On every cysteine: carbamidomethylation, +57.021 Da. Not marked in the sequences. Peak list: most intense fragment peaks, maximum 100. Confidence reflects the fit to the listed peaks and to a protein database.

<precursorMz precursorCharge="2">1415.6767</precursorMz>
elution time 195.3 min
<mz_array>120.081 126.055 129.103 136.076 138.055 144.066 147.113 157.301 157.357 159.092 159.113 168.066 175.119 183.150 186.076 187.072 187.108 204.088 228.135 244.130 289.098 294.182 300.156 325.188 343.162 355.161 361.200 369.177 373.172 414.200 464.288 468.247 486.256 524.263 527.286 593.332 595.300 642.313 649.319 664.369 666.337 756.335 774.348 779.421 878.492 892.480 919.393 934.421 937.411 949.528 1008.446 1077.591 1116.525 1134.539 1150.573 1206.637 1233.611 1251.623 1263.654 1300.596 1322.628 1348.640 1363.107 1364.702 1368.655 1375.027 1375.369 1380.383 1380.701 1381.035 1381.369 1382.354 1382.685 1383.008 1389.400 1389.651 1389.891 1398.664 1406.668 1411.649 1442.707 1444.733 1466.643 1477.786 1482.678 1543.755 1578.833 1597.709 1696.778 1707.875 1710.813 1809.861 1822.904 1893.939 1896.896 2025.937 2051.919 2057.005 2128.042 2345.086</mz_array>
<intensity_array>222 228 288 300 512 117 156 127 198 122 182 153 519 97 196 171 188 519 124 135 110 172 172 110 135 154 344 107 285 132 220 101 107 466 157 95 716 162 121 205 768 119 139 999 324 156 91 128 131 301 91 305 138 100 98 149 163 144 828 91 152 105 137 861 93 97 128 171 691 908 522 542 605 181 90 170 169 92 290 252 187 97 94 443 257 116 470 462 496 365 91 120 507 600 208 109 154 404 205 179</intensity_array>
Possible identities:
* ALDNLDYESIVDACTEEIDAEGIFK (99%)
Mods: only the fixed ones
Monoisotopic mass: 2829.2902 Da
Precursor error: +17.2 ppm
Intensity explained: 23%
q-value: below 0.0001
Source protein: Mitochondrial import receptor subunit TOM70 (A0A8R2AK54)
Protein's organism: Bombyx mori
Measured neutral mass: 2829.339 Da
Assigned peaks: Imm-F 120.08, y1-18 129.10, Imm-Y 136.08, y1 147.11, y2 294.18, b3 300.16, int(LDN) 343.16, b4 414.20, y4 464.29, b5 527.29, y5 593.33, b6 642.31, y6 664.37, y8 892.48, b8 934.42, b10-18 1116.53, b10 1134.54, y10 1150.57, b11 1233.61, y11 1251.62, b12 1348.64, parent-18^2+ 1406.67, y12 1411.65, y13 1482.68, y14 1597.71, y15 1696.78, y16 1809.86, y17 1896.90, y18 2025.94, b18 2051.92

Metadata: The sample analysed here came from Bombyx mori. Sample details: extract: HILIC glycopeptide enrichment, trypsin in-solution digest. Protease: trypsin. Instrument: Q Exactive HF, HCD.